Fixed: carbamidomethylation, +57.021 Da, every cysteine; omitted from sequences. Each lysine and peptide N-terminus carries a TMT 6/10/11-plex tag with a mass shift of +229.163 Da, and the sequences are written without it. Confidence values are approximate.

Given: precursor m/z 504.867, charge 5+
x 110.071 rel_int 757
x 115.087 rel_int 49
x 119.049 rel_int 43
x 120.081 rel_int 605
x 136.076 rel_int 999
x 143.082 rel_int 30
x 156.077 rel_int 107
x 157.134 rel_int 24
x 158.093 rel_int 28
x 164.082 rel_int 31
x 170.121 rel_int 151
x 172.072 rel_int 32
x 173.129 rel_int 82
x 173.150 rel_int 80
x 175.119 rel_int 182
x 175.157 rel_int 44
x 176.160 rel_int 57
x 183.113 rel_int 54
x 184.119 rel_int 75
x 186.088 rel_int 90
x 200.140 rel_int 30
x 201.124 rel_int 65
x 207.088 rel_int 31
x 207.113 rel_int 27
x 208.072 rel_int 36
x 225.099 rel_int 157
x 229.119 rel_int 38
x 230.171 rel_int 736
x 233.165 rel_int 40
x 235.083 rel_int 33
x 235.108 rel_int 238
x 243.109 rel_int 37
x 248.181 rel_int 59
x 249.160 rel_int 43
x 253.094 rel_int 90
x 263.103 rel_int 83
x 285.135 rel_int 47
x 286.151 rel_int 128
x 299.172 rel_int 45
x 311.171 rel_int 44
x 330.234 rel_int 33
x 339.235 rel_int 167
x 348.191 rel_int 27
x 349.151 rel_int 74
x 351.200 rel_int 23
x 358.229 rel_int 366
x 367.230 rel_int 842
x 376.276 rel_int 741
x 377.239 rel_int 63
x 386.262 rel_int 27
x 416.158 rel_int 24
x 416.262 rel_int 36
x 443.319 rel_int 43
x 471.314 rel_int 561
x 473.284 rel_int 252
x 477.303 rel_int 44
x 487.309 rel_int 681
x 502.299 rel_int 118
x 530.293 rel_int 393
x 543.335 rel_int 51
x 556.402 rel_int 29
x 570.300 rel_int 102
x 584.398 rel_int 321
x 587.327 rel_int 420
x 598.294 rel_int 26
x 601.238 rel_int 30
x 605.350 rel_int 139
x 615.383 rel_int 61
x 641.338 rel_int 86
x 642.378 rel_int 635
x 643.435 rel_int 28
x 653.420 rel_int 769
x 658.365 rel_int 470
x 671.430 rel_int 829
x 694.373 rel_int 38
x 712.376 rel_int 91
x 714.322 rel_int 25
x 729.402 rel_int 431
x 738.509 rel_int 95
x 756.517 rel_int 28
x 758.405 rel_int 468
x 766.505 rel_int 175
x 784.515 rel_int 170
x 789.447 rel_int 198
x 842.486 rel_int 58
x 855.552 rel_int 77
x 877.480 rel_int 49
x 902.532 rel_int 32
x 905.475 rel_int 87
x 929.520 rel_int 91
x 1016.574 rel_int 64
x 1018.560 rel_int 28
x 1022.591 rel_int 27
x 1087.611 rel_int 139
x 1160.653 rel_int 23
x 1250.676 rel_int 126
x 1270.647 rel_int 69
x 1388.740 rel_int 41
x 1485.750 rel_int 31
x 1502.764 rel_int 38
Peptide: HYLDFIN(deam)HYANLFHEK
Assignment confidence: 98%
Explained intensity: 55% | Species: Homo sapiens | Precursor neutral mass: 2519.299 Da
Fragment ions:
  376.276 y(1)
  642.378 y(3)
  789.447 y(4)
  902.532 y(5)
  1016.574 y(6)
  1087.611 y(7)
  1250.676 y(8)
  694.373 y(9)²⁺
  1502.764 y(10)
  367.230 b(1)
  184.119 b(1)²⁺
  530.293 b(2)
  758.405 b(4)
  905.475 b(5)
  1018.560 b(6)
  1270.647 b(8)
  487.309 y(2)-H2O
  339.235 a(1)
  502.299 a(2)
  615.383 a(3)
  877.480 a(5)
  158.093 internal-AN-CO
  186.088 internal-AN
  201.124 internal-LD-CO
  207.113 internal-YA-CO
  225.099 internal-N(deam)H-CO
  229.119 internal-LD
  235.108 internal-YA
  253.094 internal-N(deam)H
  263.103 internal-DF
  285.135 internal-FH
  299.172 internal-ANL
  349.151 internal-YAN
  416.158 internal-N(deam)HY
  110.071 imm H
  120.081 imm F
  136.076 imm Y
  230.171 whole tag

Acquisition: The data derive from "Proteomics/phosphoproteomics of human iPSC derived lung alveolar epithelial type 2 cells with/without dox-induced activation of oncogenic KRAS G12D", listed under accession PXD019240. Taxon: Homo sapiens. Conditions of this sample: strain: iPSC line with NKX2-1 GFP and SFTPC tdTomato reporters; material: iPSC-derived alveolar epithelial type 2 cells; genotype: doxycycline-inducible KRAS G12D in AAVS1; extract: whole proteome; tmt mix: doxycycline vs vehicle. Proteins were subjected to digestion with trypsin. Note that the instrument was Q Exactive HF-X. Peaks come from MaxQuant's processed lists, in which most multiply charged fragments are given as 1+.